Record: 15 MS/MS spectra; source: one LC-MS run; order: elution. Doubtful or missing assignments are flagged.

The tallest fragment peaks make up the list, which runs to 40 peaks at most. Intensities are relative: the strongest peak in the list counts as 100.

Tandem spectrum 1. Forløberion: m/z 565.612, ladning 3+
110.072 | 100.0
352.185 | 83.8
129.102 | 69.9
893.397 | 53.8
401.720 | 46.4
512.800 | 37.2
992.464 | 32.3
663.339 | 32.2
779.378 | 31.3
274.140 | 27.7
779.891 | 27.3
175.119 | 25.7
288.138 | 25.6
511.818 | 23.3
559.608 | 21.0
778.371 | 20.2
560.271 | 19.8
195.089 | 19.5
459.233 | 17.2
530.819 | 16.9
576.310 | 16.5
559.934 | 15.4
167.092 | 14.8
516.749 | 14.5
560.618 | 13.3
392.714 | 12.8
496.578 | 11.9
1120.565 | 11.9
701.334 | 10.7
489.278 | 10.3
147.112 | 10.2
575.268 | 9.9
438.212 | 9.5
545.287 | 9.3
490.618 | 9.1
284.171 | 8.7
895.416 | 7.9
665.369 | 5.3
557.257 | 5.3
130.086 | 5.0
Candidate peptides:
- HGVSH[Carbamidomethyl]KVDDSSGSIGR (60%)
Neutral mass: 1693.814 Da
Explained peaks: [(110.07, "imm. H"), (167.09, "a2"), (175.12, "y1"), (195.09, "b2"), (288.14, "b5++"), (352.19, "b6++"), (392.71, "b7-H2O++"), (401.72, "b7++"), (438.21, "internal GVSH[Carbamidomethyl]"), (459.23, "b8++"), (489.28, "y5"), (516.75, "b9++"), (557.26, "b5-H2O"), (559.61, "prec-H2O+++"), (559.93, "prec-NH3+++"), (560.27, "prec-NH3+++ 13C"), (575.27, "b5"), (576.31, "y6"), (663.34, "y7"), (701.33, "y13++"), (778.37, "y8"), (779.38, "y15++"), (893.40, "y9"), (992.46, "y10"), (1120.57, "y11")]

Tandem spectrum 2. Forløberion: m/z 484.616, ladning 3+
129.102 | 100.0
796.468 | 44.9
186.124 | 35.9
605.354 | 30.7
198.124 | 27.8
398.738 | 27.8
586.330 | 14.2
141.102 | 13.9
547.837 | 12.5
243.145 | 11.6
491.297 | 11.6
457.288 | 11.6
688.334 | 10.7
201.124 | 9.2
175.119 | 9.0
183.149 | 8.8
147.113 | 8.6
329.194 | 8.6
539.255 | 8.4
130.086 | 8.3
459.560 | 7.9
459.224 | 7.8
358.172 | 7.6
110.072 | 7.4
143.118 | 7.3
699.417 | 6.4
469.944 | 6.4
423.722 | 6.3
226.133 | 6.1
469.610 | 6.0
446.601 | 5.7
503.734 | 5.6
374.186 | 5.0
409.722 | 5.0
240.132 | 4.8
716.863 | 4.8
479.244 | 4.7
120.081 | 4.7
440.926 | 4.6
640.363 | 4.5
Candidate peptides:
- [Carbamidomethyl]-GKDIGKPIEKGPR (55%)
- GK[Carbamidomethyl]DIGKPIEKGPR (15%)
Too few site-determining ions to place the modification firmly.
Neutral mass: 1450.826 Da
Explained peaks (best match): [(175.12, "y1"), (243.15, "b2"), (329.19, "y3"), (358.17, "b3"), (398.74, "y7++"), (446.60, "y12+++"), (457.29, "y4"), (491.30, "y9++"), (547.84, "y10++"), (586.33, "y5"), (605.35, "y11++"), (699.42, "y6"), (796.47, "y7")]

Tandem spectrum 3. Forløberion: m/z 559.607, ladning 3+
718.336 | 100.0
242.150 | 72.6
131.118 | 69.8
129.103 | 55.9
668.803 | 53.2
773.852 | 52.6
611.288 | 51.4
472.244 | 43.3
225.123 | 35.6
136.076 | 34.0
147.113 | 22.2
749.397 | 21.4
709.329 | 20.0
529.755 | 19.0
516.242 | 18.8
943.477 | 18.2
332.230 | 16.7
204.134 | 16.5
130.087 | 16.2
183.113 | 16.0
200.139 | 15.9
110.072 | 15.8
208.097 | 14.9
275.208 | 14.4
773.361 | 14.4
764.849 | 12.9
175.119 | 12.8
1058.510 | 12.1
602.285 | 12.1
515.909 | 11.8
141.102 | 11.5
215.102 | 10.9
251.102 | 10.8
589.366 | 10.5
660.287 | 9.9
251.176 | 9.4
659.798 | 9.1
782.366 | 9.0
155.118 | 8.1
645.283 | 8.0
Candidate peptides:
- IQVDYDGHC[Carbamidomethyl]KEK[Carbamidomethyl]K (30%)
- IQVDYDGHC[Carbamidomethyl]K[Carbamidomethyl]EKK (30%)
- IQVDYDGHC[Carbamidomethyl]KE[Carbamidomethyl]KK (10%)
Too few site-determining ions to place the modification firmly.
Neutral mass: 1675.799 Da
Explained peaks (best match): [(110.07, "imm. H"), (129.10, "y1-H2O"), (130.09, "y1-NH3"), (136.08, "imm. Y"), (147.11, "y1"), (215.10, "internal VD"), (225.12, "b2-NH3"), (242.15, "b2"), (332.23, "y2"), (472.24, "y7++"), (529.76, "y8++"), (589.37, "y4"), (602.29, "b5-NH3"), (611.29, "y9++"), (659.80, "y10-H2O++"), (660.29, "y10-NH3++"), (668.80, "y10++"), (709.33, "y11-H2O++"), (718.34, "y11++"), (749.40, "y5"), (773.85, "y12-NH3++"), (782.37, "y12++"), (943.48, "y7"), (1058.51, "y8")]

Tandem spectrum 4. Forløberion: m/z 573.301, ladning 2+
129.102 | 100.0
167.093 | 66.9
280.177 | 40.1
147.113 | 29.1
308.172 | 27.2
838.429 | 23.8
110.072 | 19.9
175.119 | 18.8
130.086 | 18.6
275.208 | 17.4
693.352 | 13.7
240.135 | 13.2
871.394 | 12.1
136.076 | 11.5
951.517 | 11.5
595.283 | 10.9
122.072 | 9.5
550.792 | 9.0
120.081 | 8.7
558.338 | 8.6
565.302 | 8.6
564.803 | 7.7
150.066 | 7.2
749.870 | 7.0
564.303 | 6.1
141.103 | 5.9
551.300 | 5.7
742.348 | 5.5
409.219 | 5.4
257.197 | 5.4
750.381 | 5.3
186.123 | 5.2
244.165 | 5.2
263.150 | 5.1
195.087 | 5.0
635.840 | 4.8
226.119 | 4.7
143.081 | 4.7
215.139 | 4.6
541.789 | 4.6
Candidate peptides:
- H[Carbamidomethyl]LTGEFEKK (55%)
- [Carbamidomethyl]-HLTGEFEKK (35%)
Too few site-determining ions to place the modification firmly.
From protein: GTP-binding nuclear protein Ran (RAN, P62826)
Neutral mass: 1144.587 Da
Explained peaks (best match): [(110.07, "imm. H"), (120.08, "imm. F"), (129.10, "y1-H2O"), (130.09, "y1-NH3"), (147.11, "y1"), (167.09, "a1"), (215.14, "internal LT"), (257.20, "y2-H2O"), (275.21, "y2"), (280.18, "a2"), (308.17, "b2"), (409.22, "b3"), (595.28, "b5"), (742.35, "b6"), (838.43, "y7"), (871.39, "b7"), (951.52, "y8")]

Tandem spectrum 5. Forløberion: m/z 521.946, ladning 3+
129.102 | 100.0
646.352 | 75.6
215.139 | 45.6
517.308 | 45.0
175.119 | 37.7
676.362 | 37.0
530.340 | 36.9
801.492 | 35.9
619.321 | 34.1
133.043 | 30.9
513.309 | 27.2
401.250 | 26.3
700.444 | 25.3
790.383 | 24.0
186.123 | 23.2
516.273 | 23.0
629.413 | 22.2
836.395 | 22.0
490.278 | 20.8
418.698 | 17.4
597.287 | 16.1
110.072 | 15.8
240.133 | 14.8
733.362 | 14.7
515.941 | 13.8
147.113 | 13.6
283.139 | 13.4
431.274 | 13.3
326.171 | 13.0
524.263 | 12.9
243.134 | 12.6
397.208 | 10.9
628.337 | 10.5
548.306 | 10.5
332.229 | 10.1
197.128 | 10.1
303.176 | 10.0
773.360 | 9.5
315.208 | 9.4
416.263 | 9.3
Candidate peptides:
- [Carbamidomethyl]-RYLENGKETLQR (65%)
Neutral mass: 1562.816 Da
Explained peaks: [(175.12, "y1"), (303.18, "y2"), (416.26, "y3"), (490.28, "b3"), (515.94, "prec-H2O+++"), (516.27, "prec-NH3+++"), (517.31, "y4"), (524.26, "b8++"), (619.32, "b4"), (628.34, "y5-H2O"), (646.35, "y5"), (733.36, "b5"), (773.36, "b6-NH3"), (790.38, "b6")]

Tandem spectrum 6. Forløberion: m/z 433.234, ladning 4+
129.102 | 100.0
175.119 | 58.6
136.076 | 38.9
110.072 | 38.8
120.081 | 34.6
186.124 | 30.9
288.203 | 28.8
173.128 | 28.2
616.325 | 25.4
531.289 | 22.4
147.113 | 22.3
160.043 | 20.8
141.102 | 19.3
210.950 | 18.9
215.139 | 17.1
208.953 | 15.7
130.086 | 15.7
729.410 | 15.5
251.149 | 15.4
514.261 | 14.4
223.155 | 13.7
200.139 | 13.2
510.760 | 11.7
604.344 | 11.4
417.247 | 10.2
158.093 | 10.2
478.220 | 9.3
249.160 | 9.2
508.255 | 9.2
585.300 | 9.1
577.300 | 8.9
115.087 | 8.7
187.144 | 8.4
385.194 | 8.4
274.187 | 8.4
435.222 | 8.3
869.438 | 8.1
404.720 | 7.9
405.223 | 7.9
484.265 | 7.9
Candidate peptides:
- [Carbamidomethyl]-KVTEENKELANELR (25%)
- KVTEENK[Carbamidomethyl]ELANELR (5%)
Too few site-determining ions to place the modification firmly.
Neutral mass: 1728.907 Da
Explained peaks (best match): [(158.09, "y1-NH3"), (175.12, "y1"), (186.12, "b1"), (288.20, "y2"), (417.25, "y3"), (435.22, "b7-NH3++"), (508.26, "b8++"), (514.26, "y4-NH3"), (531.29, "y4"), (585.30, "y5-NH3"), (869.44, "b7-NH3")]

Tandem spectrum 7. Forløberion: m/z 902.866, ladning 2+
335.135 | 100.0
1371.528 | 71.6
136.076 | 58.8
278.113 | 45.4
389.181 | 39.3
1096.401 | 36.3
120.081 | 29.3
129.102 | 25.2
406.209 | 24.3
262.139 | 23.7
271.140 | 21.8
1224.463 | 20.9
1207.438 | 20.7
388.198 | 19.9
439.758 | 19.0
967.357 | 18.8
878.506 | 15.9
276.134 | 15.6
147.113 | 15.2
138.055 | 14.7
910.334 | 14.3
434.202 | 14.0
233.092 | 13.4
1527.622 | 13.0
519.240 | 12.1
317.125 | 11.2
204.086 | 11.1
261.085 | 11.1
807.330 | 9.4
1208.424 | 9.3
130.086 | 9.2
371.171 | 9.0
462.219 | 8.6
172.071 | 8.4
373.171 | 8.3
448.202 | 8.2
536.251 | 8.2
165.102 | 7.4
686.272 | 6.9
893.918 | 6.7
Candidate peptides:
- YNGVFQEC[Carbamidomethyl]C[Carbamidomethyl]QAE[Carbamidomethyl]DK (70%)
Neutral mass: 1803.717 Da
Explained peaks: [(120.08, "imm. F"), (129.10, "y1-H2O"), (130.09, "y1-NH3"), (136.08, "imm. Y"), (147.11, "y1"), (172.07, "internal NG"), (261.09, "b2-NH3"), (262.14, "y2"), (271.14, "internal NGV"), (276.13, "internal FQ"), (278.11, "b2"), (317.13, "b3-H2O"), (335.14, "b3"), (406.21, "a4"), (434.20, "b4"), (448.20, "y3"), (519.24, "y4"), (686.27, "y10++"), (807.33, "y6"), (967.36, "y7"), (1096.40, "y8"), (1207.44, "y9-NH3"), (1224.46, "y9"), (1371.53, "y10"), (1527.62, "y12")]

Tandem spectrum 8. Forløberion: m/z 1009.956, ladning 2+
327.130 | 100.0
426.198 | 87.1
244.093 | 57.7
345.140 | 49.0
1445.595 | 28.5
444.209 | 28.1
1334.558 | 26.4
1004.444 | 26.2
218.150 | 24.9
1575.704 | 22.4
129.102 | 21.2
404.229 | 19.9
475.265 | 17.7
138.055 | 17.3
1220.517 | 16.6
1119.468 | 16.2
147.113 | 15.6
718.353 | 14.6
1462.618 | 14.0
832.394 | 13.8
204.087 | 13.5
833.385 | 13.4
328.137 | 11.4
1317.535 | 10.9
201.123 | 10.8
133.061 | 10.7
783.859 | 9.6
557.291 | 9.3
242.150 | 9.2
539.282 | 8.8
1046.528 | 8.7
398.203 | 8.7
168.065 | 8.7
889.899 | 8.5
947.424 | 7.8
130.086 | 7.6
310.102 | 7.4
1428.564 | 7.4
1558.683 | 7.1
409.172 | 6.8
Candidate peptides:
- DQTVIQNTDGN[Deamidated]NNEAWAK (70%)
- DQTVIQNTDGNN[Deamidated]NEAWAK (25%)
Too few site-determining ions to place the modification firmly.
From protein: Serotransferrin (TF, Q29443)
Neutral mass: 2017.897 Da
Explained peaks (best match): [(129.10, "y1-H2O"), (130.09, "y1-NH3"), (147.11, "y1"), (201.12, "y2-NH3"), (218.15, "y2"), (242.15, "internal IQ"), (244.09, "b2"), (327.13, "b3-H2O"), (345.14, "b3"), (404.23, "y3"), (426.20, "b4-H2O"), (444.21, "b4"), (475.27, "y4"), (539.28, "b5-H2O"), (557.29, "b5"), (718.35, "y6"), (832.39, "y7"), (947.42, "y8"), (1004.44, "y9"), (1119.47, "y10"), (1220.52, "y11"), (1317.54, "y12-NH3"), (1334.56, "y12"), (1445.60, "y13-NH3"), (1462.62, "y13"), (1558.68, "y14-NH3"), (1575.70, "y14")]

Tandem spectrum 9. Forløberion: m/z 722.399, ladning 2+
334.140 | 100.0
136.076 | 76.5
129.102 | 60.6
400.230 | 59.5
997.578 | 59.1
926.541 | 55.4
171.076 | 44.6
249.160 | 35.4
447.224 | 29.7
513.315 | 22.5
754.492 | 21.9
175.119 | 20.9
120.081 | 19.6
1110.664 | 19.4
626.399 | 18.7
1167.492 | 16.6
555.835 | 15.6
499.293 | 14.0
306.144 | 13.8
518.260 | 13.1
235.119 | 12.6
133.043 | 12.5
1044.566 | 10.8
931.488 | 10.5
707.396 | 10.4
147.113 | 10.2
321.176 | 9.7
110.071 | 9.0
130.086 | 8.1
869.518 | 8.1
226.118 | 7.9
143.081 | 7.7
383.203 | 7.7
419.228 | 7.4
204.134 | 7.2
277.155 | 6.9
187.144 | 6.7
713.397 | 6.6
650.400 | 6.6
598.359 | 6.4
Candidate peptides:
- [Delta:H(2)C(2)]-SGYLAGDKLLPQR (85%)
Calculated mass: 1442.7882 Da
Intensity explained: 78%
Bonds covered: 10 of 12
From protein: Moesin (MSN, P26038)
Neutral mass: 1442.783 Da
Explained peaks: [(136.08, "imm. Y"), (143.08, "a2"), (171.08, "b2"), (175.12, "y1"), (226.12, "internal PQ"), (249.16, "internal YL-CO"), (277.16, "internal YL"), (306.14, "a3"), (334.14, "b3"), (383.20, "y3-NH3"), (400.23, "y3"), (419.23, "a4"), (447.22, "b4"), (499.29, "y9++"), (513.32, "y4"), (518.26, "b5"), (555.84, "y10++"), (626.40, "y5"), (713.40, "prec-H2O++"), (754.49, "y6"), (869.52, "y7"), (926.54, "y8"), (931.49, "b9"), (997.58, "y9"), (1044.57, "b10"), (1110.66, "y10")]

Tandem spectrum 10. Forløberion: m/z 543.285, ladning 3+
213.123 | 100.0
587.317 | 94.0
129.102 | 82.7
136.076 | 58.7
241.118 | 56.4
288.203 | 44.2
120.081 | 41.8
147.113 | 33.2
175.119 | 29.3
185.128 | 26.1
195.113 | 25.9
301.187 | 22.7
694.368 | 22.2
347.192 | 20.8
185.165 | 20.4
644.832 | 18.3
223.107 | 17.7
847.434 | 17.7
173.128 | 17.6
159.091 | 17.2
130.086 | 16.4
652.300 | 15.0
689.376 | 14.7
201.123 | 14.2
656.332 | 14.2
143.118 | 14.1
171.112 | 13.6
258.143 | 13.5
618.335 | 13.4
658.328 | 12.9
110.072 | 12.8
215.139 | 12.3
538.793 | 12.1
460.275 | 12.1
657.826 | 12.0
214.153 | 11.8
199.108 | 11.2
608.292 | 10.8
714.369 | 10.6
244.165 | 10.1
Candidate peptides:
- VTLVFEH[Carbamidomethyl]VDQDLR (30%)
Neutral mass: 1626.833 Da
Explained peaks: [(110.07, "imm. H"), (120.08, "imm. F"), (173.13, "a2"), (175.12, "y1"), (201.12, "b2"), (288.20, "y2"), (608.29, "y9++"), (657.83, "y10++"), (658.33, "y10++ 13C"), (689.38, "b6"), (714.37, "y11++")]

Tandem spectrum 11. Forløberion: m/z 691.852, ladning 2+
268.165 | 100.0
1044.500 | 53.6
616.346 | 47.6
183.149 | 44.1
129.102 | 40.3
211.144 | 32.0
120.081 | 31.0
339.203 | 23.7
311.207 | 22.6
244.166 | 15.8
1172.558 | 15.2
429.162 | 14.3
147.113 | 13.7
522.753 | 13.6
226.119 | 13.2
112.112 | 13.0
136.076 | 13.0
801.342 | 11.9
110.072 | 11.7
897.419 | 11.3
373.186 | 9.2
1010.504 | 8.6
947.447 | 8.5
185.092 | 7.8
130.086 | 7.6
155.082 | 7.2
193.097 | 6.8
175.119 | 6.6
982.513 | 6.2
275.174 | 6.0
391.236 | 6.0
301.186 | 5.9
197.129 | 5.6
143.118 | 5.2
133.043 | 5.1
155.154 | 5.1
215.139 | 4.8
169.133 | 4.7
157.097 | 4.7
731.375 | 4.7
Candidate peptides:
- [Delta:H(2)C(2)]-LAGAPSEDPQFPK (85%)
Calculated mass: 1381.6878 Da
Intensity explained: 81%
Bonds covered: 9 of 12
From protein: Sulfhydryl oxidase 1 (QSOX1, O00391)
Neutral mass: 1381.689 Da
Explained peaks: [(112.11, "a1"), (120.08, "imm. F"), (129.10, "y1-H2O"), (130.09, "y1-NH3"), (147.11, "y1"), (157.10, "internal PS-CO"), (183.15, "a2"), (185.09, "internal PS"), (211.14, "b2"), (226.12, "internal PQ"), (244.17, "y2"), (268.17, "b3"), (311.21, "a4"), (339.20, "b4"), (373.19, "internal PQF"), (391.24, "y3"), (429.16, "internal PSED"), (522.75, "y9++"), (616.35, "y5"), (731.38, "y6"), (947.45, "y8"), (1044.50, "y9"), (1172.56, "y11")]

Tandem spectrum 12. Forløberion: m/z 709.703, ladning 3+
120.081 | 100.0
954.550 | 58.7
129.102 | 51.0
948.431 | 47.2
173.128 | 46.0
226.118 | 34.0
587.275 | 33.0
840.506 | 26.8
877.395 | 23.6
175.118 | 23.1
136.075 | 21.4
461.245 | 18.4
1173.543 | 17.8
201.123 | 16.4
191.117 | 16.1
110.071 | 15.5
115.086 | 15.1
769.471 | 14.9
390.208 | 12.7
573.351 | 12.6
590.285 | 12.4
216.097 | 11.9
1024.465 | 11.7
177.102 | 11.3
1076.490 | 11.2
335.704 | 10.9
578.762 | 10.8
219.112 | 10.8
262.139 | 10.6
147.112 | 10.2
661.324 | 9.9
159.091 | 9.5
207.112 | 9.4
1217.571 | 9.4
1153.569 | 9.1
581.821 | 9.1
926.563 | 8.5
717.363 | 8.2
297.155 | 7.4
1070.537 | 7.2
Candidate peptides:
- [Carbamidomethyl]-FVRLPVANPQAC[Carbamidomethyl]ENWLR (55%)
Neutral mass: 2126.087 Da
Explained peaks: [(120.08, "imm. F"), (159.09, "imm. W"), (175.12, "y1"), (177.10, "a1"), (226.12, "internal PQ"), (297.16, "internal PQA"), (335.70, "b5++"), (573.35, "b4"), (578.76, "y9-NH3++"), (581.82, "b10-NH3++"), (587.28, "y9++"), (717.36, "y5"), (769.47, "b6"), (840.51, "b7"), (877.40, "y6"), (948.43, "y7"), (954.55, "b8"), (1076.49, "y8"), (1173.54, "y9")]

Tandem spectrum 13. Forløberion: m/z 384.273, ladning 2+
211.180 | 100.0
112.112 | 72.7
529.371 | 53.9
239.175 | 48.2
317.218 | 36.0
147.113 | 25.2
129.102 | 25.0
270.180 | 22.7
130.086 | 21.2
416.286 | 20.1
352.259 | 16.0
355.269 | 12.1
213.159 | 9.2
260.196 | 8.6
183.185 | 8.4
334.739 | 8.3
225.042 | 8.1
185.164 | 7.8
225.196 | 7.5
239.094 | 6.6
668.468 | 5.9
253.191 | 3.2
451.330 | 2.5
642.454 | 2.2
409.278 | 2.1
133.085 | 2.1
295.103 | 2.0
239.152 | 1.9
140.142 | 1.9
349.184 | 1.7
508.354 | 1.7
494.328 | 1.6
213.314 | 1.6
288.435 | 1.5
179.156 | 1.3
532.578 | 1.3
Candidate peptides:
- [Delta:H(2)C(2)]-VLLVGLK (75%)
Neutral mass: 766.531 Da
Explained peaks: [(129.10, "y1-H2O"), (130.09, "y1-NH3"), (147.11, "y1"), (185.16, "internal LV-CO"), (211.18, "a2"), (213.16, "internal LV"), (239.18, "b2"), (260.20, "y2"), (270.18, "internal LVG"), (317.22, "y3"), (352.26, "b3"), (416.29, "y4"), (451.33, "b4"), (529.37, "y5"), (642.45, "y6")]

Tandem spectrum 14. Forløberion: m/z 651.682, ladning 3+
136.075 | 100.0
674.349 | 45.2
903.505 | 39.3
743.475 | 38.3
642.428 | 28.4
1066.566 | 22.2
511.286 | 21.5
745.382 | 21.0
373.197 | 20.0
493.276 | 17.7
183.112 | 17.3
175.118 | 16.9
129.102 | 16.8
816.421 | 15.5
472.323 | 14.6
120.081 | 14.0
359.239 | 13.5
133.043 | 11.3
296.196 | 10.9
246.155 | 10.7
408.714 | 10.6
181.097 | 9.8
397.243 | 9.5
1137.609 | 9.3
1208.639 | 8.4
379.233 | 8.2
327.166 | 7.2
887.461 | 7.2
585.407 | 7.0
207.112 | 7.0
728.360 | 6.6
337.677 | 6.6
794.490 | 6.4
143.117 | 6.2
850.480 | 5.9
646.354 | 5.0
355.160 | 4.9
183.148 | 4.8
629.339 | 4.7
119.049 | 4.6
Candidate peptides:
- [Delta:H(2)C(2)]-VGLTNYAAAYC[Carbamidomethyl]TGLLLAR (85%)
Calculated mass: 1952.0190 Da
Intensity explained: 80%
Bonds covered: 16 of 17
From protein: Large ribosomal subunit protein uL18 (RPL5, P46777)
Neutral mass: 1952.024 Da
Explained peaks: [(133.04, "imm. C(cam)"), (136.08, "imm. Y"), (175.12, "y1"), (183.11, "b2"), (246.16, "y2"), (296.20, "b3"), (359.24, "y3"), (379.23, "b4-H2O"), (397.24, "b4"), (472.32, "y4"), (493.28, "b5-H2O"), (511.29, "b5"), (585.41, "y5"), (642.43, "y6"), (646.35, "a6"), (674.35, "b6"), (728.36, "b7-NH3"), (743.48, "y7"), (745.38, "b7"), (816.42, "b8"), (887.46, "b9"), (903.51, "y8"), (1066.57, "y9"), (1137.61, "y10"), (1208.64, "y11")]

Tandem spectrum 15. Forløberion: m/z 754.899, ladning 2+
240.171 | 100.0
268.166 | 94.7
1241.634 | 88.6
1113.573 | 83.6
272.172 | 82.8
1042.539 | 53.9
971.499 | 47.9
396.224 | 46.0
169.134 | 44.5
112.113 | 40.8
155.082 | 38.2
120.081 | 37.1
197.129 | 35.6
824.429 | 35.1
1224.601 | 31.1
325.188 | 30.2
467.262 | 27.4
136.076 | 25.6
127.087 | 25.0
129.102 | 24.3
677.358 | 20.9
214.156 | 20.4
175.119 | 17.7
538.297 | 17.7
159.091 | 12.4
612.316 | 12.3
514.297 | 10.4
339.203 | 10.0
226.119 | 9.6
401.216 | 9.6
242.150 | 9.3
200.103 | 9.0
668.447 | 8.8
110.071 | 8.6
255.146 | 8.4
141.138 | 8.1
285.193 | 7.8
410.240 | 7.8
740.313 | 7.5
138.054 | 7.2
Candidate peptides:
- [Delta:H(2)C(2)]-QQLAEEEARRPR (20%)
- [Delta:H(2)C(2)]-QLQAEEEARRPR (20%)
Two adjacent residues could be the other way round.
Neutral mass: 1507.783 Da
Explained peaks (best match): [(127.09, "a1"), (155.08, "b1"), (175.12, "y1"), (255.15, "a2"), (272.17, "y2"), (396.22, "b3"), (467.26, "b4"), (1042.54, "y8"), (1113.57, "y9")]

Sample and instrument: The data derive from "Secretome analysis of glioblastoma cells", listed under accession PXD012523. The analysed material came from Homo sapiens. Conditioned medium filtered and concentrated (10 kDa), ethanol-precipitated, trypsin in-solution digest, SPE desalting; 1 µg peptide on nano-RSLC C18 50 cm, 180 min gradient, Q Exactive Plus, DDA top15 HCD. Conditions of this sample: strain: LN308 glioblastoma cell line; material: conditioned medium (secretome); medium: serum-free DMEM; extract: ethanol-precipitated proteins, tryptic digest. Protein digestion was performed with trypsin. Fragmentation = HCD.